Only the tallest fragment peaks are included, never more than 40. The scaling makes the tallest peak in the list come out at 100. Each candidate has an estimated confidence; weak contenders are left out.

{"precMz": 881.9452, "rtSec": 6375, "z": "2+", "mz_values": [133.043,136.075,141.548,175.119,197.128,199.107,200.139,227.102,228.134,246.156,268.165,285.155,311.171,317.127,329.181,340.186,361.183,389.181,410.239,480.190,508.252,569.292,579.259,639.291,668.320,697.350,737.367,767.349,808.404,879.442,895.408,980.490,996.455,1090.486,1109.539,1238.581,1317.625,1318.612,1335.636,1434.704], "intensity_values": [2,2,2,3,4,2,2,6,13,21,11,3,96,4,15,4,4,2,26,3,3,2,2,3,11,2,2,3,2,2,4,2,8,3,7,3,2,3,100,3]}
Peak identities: 175.119 is y1 | 246.156 is y2 | 361.183 is y3 | 508.252 is y4 | 639.291 is y5 | 767.349 is y6 | 895.408 is y7 | 996.455 is y8 | 1109.539 is y9 | 1238.581 is y10 | 1335.636 is y11 | 668.320 is y11 2+ | 1434.704 is y12 | 228.134 is b2 | 329.181 is b3 | 1317.625 is y11-H2O | 1318.612 is y11-NH3 | 311.171 is b3-H2O | 410.239 is b4-H2O | 200.139 is a2 | 197.128 is int VP | 199.107 is int PE-CO | 227.102 is int PE | 340.186 is int PEL | 569.292 is int PELTQ | 697.350 is int PELTQQ
Putative peptide: (carb)-ALTVPELTQQMFDAR, 0.85
Theoretical neutral mass: 1761.8720 Da | Error: +2.2 ppm | Explained intensity: 90% | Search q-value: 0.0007 | From protein: Tubulin beta-6 chain (TUBB6, Q9BUF5) | Protein positions: 283-297 | Organism: Homo sapiens | Neutral mass: 1761.876 Da

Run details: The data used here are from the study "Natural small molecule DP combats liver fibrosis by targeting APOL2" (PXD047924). Source organism: Homo sapiens. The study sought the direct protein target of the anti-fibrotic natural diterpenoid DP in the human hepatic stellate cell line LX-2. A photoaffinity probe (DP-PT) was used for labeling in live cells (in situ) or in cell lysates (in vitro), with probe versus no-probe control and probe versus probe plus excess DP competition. Sample details: strain: LX-2; material: hepatic stellate cells (live-cell labeling); comparison: 10 µM DP-PT probe versus no-probe control. Digestion of the proteins employed trypsin. Measured on Q Exactive (HCD).